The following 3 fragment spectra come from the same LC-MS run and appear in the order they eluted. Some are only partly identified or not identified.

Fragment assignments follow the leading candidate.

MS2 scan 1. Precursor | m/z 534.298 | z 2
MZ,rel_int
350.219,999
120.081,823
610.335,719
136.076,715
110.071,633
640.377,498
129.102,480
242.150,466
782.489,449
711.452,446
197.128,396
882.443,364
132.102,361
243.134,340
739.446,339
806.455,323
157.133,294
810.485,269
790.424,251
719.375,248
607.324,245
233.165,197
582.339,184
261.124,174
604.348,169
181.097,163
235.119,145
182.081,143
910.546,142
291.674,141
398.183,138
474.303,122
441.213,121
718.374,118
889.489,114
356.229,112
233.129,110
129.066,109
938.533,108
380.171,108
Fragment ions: 110.071 = H immonium; 132.102 = y1; 136.076 = Y immonium; 242.150 = y2-H2O; 243.134 = y2-NH3; 350.219 = b3; 398.183 = internal HPY; 582.339 = a5; 610.335 = b5; 718.374 = y6; 790.424 = b7-H2O
Leading candidate: VLHPYPTQI
Estimated probability: 75%

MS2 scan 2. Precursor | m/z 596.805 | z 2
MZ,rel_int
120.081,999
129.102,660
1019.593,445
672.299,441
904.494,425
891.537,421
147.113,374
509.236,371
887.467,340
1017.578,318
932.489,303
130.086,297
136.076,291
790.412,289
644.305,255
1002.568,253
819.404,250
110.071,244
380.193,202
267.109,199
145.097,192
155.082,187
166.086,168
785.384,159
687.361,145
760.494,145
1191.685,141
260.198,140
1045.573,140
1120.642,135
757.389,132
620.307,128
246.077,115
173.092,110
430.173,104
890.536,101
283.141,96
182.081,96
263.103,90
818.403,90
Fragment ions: 120.081 = F immonium; 129.102 = y1-H2O; 130.086 = y1-NH3; 147.113 = y1; 620.307 = y6; 790.412 = y8; 818.403 = b9; 887.467 = y9
Leading candidate: ASFPGISTGPMK
Estimated probability: 90%
Stretches of unproven order: A1-F3, G5-I6, S7-G9, P10-M11

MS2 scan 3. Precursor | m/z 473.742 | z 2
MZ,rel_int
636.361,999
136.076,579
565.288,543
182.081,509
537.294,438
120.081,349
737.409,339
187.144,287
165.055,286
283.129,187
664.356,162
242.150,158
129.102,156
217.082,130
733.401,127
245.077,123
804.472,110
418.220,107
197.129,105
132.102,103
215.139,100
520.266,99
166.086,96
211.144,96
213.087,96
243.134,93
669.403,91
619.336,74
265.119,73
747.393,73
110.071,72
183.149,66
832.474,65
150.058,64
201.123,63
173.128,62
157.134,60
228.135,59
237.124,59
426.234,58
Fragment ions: 120.081 = F immonium; 136.076 = Y immonium; 182.081 = y1; 265.119 = y2-H2O; 283.129 = y2; 418.220 = b4; 537.294 = a5; 565.288 = b5; 636.361 = a6; 664.356 = b6; 747.393 = b7-H2O
Leading candidate: RGFGFVTY
Estimated probability: 90%
Stretches of unproven order: R1-G4

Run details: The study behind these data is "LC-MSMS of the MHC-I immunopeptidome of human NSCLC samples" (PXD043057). organism=Homo sapiens. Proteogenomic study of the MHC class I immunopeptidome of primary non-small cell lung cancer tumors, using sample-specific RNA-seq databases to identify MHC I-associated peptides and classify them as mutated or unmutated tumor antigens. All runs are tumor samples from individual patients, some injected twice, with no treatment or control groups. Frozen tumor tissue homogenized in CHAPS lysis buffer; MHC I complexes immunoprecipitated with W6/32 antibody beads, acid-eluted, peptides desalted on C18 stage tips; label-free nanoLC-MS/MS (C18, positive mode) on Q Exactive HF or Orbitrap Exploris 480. Conditions of this sample: material: lung tumor tissue; clinical group: non-small cell lung carcinoma; extract: MHC class I immunoprecipitation (W6/32), eluted peptides. The peptides under study were measured in the absence of a protease digestion step.